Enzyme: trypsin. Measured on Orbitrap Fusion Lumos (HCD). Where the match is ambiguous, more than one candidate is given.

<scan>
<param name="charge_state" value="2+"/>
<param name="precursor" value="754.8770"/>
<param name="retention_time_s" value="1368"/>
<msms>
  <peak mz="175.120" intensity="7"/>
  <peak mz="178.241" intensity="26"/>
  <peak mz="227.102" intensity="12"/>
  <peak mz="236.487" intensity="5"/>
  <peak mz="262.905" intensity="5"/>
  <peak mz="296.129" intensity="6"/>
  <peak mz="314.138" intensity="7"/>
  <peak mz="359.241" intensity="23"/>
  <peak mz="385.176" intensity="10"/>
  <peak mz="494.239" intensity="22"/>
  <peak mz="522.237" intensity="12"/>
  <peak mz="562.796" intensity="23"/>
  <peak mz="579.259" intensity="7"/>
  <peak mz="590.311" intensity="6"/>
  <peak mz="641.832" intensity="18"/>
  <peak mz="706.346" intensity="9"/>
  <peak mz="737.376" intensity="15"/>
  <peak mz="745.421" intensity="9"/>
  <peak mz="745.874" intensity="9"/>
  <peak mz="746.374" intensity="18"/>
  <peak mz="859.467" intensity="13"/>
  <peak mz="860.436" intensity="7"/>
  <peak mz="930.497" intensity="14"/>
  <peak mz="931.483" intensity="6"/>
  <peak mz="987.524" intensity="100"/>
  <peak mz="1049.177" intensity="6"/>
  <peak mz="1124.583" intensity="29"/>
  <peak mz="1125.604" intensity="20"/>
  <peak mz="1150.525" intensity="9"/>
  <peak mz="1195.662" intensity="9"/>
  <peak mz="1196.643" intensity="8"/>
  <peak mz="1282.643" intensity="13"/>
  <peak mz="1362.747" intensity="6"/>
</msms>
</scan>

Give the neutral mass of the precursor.
1507.739 Da, from (m/z − 1.00728) × 2.

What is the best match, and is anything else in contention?
* PESAHGANTGLDIAR	firm

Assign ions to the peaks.
* 175.12 = y1
* 359.24 = y3
* 745.42 = y7
* 859.47 = y8
* 930.50 = y9
* 987.52 = y10
* 1124.58 = y11
* 562.80 = y11(2+)
* 1282.64 = y13
* 641.83 = y13(2+)
* 706.35 = y14(2+)
* 227.10 = b2
* 314.14 = b3
* 385.18 = b4
* 522.24 = b5
* 579.26 = b6
* 1150.53 = b12
* 296.13 = b3-H2O
* 494.24 = a5
* 745.87 = p-H2O(2+)
* 746.37 = p-NH3(2+)

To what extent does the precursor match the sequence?
The calculated m/z equals 754.8762; accordingly, the error equals +1.0 ppm.

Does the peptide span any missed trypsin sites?
There are none.

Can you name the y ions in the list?
y1, y3, y7, y8, y9, y10, y11, y13 and y14.